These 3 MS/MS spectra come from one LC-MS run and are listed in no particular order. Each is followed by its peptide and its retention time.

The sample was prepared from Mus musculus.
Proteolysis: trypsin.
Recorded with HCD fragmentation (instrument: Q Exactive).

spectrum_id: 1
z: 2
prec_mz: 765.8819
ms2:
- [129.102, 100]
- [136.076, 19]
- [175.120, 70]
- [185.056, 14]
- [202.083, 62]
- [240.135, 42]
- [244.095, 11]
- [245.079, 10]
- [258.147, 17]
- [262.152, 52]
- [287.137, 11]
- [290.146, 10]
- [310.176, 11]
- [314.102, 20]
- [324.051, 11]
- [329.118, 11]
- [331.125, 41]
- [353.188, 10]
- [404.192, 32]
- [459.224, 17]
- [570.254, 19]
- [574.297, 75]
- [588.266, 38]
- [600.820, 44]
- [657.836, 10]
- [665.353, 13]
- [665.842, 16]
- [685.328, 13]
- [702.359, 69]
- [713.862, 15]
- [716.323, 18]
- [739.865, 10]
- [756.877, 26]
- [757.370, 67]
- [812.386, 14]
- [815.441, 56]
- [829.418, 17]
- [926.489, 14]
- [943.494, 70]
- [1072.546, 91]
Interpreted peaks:
ion	m/z
y1+ +R	175.120
y2+ +D	290.146
y3+ +N	404.192
y5+ +GL	574.297
y6+ +Q	702.359
y7+ +L	815.441
y8+ +Q	943.494
y9+ +E	1072.546
y10++ +K	600.820
y11++ +E	665.353
b2+ +SN	202.083
b3+ +E	331.125
b4+ +K	459.224
b5+ +E	588.266
b6+ +Q	716.323
b7+ +L	829.418
y6-NH3+	685.328
y8-NH3+	926.489
y12-NH3++	713.862
b2-NH3+	185.056
b3-NH3+	314.102
b5-H2O+	570.254
b7-NH3+	812.386
prec-H2O++	756.877
prec-NH3++	757.370
internal EK-H2O	240.135
internal NE	244.095
internal EK	258.147
Proposed peptides:
1) SNEKEQLQGLNDR: 0.99
Elution time: 24.5 minutes

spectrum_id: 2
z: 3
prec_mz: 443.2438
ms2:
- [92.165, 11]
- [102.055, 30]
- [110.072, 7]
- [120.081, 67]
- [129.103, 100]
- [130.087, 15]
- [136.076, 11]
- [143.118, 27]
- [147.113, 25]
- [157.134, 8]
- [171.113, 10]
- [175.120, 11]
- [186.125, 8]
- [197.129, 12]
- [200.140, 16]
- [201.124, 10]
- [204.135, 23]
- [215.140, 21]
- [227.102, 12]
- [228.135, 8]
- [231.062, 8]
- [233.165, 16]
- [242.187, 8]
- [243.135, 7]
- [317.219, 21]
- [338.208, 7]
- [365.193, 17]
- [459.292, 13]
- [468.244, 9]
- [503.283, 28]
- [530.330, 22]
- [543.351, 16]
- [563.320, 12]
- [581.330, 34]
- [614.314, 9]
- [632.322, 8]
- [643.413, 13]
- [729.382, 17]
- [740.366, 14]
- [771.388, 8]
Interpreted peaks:
ion	m/z
y1+ +K	147.113
y2+ +G	204.135
y3+ +L	317.219
y5+ +GE	503.283
y6+ +E	632.322
y7+ +P	729.382
y7++	365.193
y1-H2O+	129.103
y1-NH3+	130.087
y2-H2O+	186.125
y6-H2O+	614.314
b4-H2O+	468.244
b5-H2O+	581.330
a1+	102.055
Proposed peptides:
1) EDLKLPEGELGK: 0.99
Elution time: 49.5 minutes

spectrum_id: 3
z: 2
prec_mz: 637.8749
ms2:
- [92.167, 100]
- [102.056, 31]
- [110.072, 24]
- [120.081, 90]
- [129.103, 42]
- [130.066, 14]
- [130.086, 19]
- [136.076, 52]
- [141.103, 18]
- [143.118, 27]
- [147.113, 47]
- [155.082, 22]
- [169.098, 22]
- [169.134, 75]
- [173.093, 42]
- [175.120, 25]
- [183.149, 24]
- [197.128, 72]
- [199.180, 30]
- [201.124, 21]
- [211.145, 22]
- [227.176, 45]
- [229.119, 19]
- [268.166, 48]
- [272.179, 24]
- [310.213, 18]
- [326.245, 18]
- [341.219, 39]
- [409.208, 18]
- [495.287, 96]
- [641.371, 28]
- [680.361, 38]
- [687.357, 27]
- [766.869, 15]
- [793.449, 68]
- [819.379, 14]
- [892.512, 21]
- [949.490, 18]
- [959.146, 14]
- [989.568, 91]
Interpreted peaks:
ion	m/z
y1+ +K	147.113
y3+ +FD	409.208
y6+ +ATV	680.361
y7+ +I	793.449
y8+ +V	892.512
y9+ +P	989.568
y9++	495.287
b2+ +AT	173.093
y1-H2O+	129.103
y1-NH3+	130.086
b2-H2O+	155.082
b3-H2O+	268.166
internal PV-CO	169.134
internal LP-CO	183.149
internal PV	197.128
internal TV	201.124
internal LP	211.145
internal LPV	310.213
imm F	120.081
Proposed peptides:
1) ATLPVIATVFDK: 0.99
Elution time: 88.3 minutes